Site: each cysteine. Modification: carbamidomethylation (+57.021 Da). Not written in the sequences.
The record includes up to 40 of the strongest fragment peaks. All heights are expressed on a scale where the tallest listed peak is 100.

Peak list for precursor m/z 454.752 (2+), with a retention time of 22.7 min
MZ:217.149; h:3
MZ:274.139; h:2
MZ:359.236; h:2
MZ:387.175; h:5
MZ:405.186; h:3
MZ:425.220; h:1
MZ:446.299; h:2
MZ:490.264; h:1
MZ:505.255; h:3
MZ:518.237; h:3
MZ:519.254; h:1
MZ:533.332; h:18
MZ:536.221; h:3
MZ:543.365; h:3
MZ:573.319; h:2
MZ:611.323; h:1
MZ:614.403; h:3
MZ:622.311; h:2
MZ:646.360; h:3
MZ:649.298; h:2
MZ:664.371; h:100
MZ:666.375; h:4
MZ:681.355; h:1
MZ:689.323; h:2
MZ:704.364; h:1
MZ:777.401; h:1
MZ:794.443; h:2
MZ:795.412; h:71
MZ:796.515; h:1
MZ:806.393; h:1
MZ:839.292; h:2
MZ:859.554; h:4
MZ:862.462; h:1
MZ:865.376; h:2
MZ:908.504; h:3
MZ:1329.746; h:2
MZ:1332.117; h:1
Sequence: IMMSSVLK [very high]
Theoretical neutral mass: 907.4871 Da
Share of listed intensity explained: 75%
Backbone bonds with an ion: 4 of 7
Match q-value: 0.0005
Peaks accounted for:
y4 446.30
y5 +S 533.33
y6 +M 664.37
y7 +M 795.41
y6-H2O 646.36
y7-H2O 777.40
SSV internal 274.14

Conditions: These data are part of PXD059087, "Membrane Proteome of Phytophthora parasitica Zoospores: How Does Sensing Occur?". Species sampled: Phytophthora nicotianae. Sample details: material: zoospore flagella membrane fraction; time: zoospore stage; medium: V8 liquid medium, then 2% water agar for 7 days, zoospores released in water; extract: membrane-enriched (Mem-PER), SDS-PAGE gel band in-gel tryptic digest. Enzyme: trypsin. These spectra were measured on timsTOF Pro.